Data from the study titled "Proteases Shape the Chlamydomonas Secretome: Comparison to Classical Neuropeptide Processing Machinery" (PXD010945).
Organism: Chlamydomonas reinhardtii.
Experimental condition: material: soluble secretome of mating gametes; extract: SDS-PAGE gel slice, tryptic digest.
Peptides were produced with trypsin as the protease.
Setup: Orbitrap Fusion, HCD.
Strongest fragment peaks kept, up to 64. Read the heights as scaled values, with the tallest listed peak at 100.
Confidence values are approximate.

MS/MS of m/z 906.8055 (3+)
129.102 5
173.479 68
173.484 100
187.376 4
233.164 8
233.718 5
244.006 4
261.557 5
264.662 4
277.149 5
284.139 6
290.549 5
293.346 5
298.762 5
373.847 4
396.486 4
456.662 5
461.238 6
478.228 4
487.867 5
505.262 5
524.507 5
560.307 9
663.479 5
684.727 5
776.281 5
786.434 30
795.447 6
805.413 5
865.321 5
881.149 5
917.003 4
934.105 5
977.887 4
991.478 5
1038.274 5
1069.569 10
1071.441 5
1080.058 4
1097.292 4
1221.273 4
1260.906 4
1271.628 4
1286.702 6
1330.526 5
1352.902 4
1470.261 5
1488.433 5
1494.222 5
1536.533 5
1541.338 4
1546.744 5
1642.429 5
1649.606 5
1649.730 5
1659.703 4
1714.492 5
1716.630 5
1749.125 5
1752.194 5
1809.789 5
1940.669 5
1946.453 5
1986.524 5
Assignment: IFEAVVTKPVDFTSDPWPAISEAAK
Certainty: 90%
Modified residues: none; Formula: C127H192N28O38; Monoisotopic mass: 2717.3952 Da; Mass error: -0.2 ppm; Share of listed intensity explained: 16%; Backbone bonds with an ion: 6 of 24; Source protein: Uncharacterized protein (CHLRE_17g705000v5, A8IPQ9); Taxon: Chlamydomonas reinhardtii
Peak identities: 129.102 -> y(1)-H2O+, 233.164 -> a(2)+, 461.238 -> b(4)+, 505.262 -> y(5)+, 560.307 -> b(5)+, 786.434 -> y(8)+, 1069.569 -> y(10)+, 1080.058 -> y(20)++, 1271.628 -> y(12)+